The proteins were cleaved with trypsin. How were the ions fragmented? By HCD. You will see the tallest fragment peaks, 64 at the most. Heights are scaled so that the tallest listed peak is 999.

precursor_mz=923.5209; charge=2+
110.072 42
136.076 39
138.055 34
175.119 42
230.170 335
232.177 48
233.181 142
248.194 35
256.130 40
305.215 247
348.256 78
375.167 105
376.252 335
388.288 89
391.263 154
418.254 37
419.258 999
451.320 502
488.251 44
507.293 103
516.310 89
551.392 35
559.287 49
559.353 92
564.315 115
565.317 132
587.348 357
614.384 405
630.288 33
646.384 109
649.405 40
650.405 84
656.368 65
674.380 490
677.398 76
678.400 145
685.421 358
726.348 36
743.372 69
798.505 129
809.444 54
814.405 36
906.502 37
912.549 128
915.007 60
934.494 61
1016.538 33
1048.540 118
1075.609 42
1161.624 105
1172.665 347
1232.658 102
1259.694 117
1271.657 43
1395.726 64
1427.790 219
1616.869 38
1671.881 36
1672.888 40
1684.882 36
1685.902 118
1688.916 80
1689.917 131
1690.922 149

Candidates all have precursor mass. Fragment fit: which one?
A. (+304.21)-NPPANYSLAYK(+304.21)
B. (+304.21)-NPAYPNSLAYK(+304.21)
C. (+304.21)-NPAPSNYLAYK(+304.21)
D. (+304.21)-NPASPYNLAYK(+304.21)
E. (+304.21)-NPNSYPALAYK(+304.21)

Which one? D, (+304.21)-NPASPYNLAYK(+304.21).

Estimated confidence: 0.99
Interpreted peaks: 451.320 = y1 +K(+304.21); 614.384 = y2 +Y; 685.421 = y3 +A; 798.505 = y4 +L; 912.549 = y5 +N; 1075.609 = y6 +Y; 1172.665 = y7 +P; 1259.694 = y8 +S; 1427.790 = y10 +PA; 419.258 = b1 +(+304.21)-N; 516.310 = b2 +P; 587.348 = b3 +A; 674.380 = b4 +S; 934.494 = b6 +PY; 1048.540 = b7 +N; 1161.624 = b8 +L; 1232.658 = b9 +A; 1395.726 = b10 +Y; 656.368 = b4-H2O; 391.263 = a1; 559.353 = a3; 646.384 = a4; 906.502 = a6; 915.007 = parent-NH3++; 256.130 = internal PAS; 375.167 = internal PYN; 488.251 = internal PYNL; 559.287 = internal PYNLA; 630.288 = internal PASPYN; 136.076 = Imm-Y; 305.215 = intact tag